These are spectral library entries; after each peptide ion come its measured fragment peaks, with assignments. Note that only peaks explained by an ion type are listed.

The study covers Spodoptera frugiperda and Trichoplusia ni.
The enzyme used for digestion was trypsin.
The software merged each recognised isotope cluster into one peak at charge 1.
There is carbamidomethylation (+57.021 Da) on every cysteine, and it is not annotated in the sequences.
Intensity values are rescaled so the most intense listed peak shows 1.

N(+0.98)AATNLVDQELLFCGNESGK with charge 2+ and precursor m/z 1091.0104
mz=120.081; int=0.165; id=imm(F) | mz=129.103; int=0.134; id=y1-18 | mz=147.113; int=0.117; id=y1 | mz=159.076; int=0.146; id=a2 |
mz=187.071; int=0.242; id=b2 | mz=204.134; int=0.143; id=y2 | mz=216.098; int=0.209; id=internal TN | mz=228.134; int=0.103; id=internal NL |
mz=258.108; int=0.286; id=b3 | mz=287.135; int=0.159; id=internal ATN | mz=291.166; int=0.354; id=y3 | mz=329.181; int=0.161; id=internal TNL |
mz=341.145; int=0.159; id=b4-18 | mz=359.155; int=0.126; id=b4 | mz=400.219; int=0.134; id=internal ATNL | mz=455.188; int=0.119; id=b5-18 |
mz=456.173; int=0.331; id=b5-17 | mz=534.251; int=0.121; id=y5 | mz=568.269; int=0.132; id=b6-18 | mz=569.257; int=0.467; id=b6-17 |
mz=586.284; int=0.458; id=b6 | mz=591.273; int=0.581; id=y6 | mz=685.350; int=0.126; id=b7 | mz=734.277; int=0.156; id=y7-17 |
mz=751.301; int=0.734; id=y7 | mz=898.371; int=1.000; id=y8 | mz=1011.456; int=0.613; id=y9 | mz=1124.542; int=0.387; id=y10 |
mz=1253.583; int=0.267; id=y11 | mz=1364.623; int=0.167; id=y12-17 | mz=1381.640; int=0.181; id=y12 | mz=1496.664; int=0.686; id=y13 |
mz=1595.733; int=0.344; id=y14 | mz=1708.818; int=0.096; id=y15
How sure: 98%